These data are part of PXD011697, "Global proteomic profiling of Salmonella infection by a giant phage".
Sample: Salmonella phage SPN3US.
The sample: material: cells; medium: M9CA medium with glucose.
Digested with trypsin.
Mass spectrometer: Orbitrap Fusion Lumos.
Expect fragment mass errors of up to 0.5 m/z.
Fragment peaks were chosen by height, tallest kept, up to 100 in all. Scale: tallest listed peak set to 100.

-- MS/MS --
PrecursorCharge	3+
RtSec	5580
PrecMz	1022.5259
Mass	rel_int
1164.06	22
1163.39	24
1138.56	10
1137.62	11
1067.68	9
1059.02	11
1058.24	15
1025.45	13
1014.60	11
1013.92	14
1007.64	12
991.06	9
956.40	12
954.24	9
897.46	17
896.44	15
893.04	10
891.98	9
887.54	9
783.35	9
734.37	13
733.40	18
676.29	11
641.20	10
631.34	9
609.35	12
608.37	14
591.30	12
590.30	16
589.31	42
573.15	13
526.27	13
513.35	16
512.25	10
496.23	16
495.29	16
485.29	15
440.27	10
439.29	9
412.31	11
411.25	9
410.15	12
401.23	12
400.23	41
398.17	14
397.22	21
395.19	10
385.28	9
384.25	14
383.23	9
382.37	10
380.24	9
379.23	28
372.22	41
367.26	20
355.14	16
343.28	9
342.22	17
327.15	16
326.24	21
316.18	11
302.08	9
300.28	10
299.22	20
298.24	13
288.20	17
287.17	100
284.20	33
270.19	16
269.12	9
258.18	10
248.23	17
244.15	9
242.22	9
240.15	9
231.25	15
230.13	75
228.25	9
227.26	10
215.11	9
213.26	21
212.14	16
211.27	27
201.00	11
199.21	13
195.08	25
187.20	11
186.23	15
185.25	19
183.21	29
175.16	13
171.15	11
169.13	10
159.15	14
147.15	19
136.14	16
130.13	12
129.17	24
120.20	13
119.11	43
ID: TQGLLLDPIWEQENYKLQYGSPIMTK
Confidence in the match: very high, 99%
Molecular formula: C140H217N33O42S
Mass error: -0.7 ppm
Species: Salmonella phage
Assigned peaks: 129.17 (y1-H2O+), 136.14 (Y immonium), 147.15 (y1+), 159.15 (W immonium), 230.13 (b2+), 248.23 (y2+), 269.12 (b3-H2O+), 287.17 (b3+), 372.22 (a4+), 379.23 (y3+), 380.24 (y3+ isotope), 400.23 (b4+), 401.23 (b4+ isotope), 495.29 (b5-H2O+), 513.35 (b5+), 589.31 (y5+), 590.30 (y5+ isotope), 608.37 (b6-H2O+), 733.40 (y7+), 896.44 (y8+), 1058.24 (y17++), 1137.62 (y10+ or b10+), 1163.39 (y19++)